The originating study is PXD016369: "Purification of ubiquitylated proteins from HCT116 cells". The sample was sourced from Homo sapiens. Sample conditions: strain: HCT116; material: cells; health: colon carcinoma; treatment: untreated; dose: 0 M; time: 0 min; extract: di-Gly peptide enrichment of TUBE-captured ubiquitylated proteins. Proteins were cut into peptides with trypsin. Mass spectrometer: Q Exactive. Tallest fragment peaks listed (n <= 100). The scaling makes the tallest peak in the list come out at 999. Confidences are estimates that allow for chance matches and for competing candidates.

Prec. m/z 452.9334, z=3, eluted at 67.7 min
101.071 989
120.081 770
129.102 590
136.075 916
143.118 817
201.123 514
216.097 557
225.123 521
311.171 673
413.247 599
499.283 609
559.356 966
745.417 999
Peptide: LSQLGLDAGK[GG]IK
Posterior probability: 90%
Runners-up: none found
Mods: a diglycine remnant of ubiquitin on K10 | Formula: C59H105N17O19 | Calculated monoisotopic mass: 1355.7773 Da | Precursor mass error: +0.8 ppm | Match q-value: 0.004 | Source protein: TGF-beta-activated kinase 1 and MAP3K7-binding protein 1 (TAB1, Q15750) | Residues: 218-229 | Species: Homo sapiens | Neutral mass: 1355.778 Da | Stretches of unproven order: L1-S2, Q3-G5, D7-A8, G9-K12
Assignments: 101.071 (immonium Q) | 129.102 (y1-H2O) | 201.123 (b2) | 311.171 (b3-H2O) | 413.247 (int. GK[GG]I) | 499.283 (b5) | 559.356 (y4) | 745.417 (y6)